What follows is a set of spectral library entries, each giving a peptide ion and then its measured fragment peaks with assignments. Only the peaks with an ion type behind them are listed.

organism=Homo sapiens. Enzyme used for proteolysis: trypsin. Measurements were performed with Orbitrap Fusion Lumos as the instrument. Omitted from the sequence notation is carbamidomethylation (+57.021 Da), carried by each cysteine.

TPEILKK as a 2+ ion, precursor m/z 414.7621
* 129.102:100 = y1-H2O
* 364.240:68 = y6++
* 147.112:48 = y1
* 630.417:47 = y5
* 199.107:36 = b2
* 501.381:32 = y4
* 130.086:30 = y1-NH3
* 727.464:27 = y6
* 171.112:24 = a2
* 275.209:16 = y2
* 102.055:10 = immonium E
Confidence: 0.98